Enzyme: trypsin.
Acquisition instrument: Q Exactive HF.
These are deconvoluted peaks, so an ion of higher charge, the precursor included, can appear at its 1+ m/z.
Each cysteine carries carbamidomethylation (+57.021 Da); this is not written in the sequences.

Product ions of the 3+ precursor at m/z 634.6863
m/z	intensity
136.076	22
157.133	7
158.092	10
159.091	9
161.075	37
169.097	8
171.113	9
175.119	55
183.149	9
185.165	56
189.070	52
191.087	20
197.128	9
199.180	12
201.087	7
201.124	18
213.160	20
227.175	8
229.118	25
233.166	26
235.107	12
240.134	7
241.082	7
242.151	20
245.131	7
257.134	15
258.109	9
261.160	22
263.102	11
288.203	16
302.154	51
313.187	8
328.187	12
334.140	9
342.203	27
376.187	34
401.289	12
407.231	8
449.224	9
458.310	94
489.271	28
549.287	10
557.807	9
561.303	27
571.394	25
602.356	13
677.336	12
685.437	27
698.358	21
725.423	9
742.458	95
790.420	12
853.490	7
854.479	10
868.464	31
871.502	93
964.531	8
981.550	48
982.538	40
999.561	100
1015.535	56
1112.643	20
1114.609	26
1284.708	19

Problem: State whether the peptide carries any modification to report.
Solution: None.

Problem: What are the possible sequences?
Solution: GMLFLDLIQEGNLGLIR [0.99]

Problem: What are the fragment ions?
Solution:
ion	m/z
y1-NH3	158.092
a2	161.075
int(LG)	171.113
y1	175.119
b2	189.070
int(LI-CO)	199.180
int(LD-CO)	201.124
int(LI)	227.175
int(LD)	229.118
int(LF-CO)	233.166
int(IQ)	242.151
int(ML)	245.131
int(QE)	258.109
int(LF)	261.160
y2	288.203
b3	302.154
int(LDL)	342.203
int(FLD)	376.187
y3	401.289
b4	449.224
y4	458.310
int(LFLD)	489.271
y5	571.394
b6	677.336
y6	685.437
y7	742.458
b7	790.420
y8-H2O	853.490
y8-NH3	854.479
y8	871.502
y9-H2O	981.550
y9-NH3	982.538
y9	999.561
y10	1112.643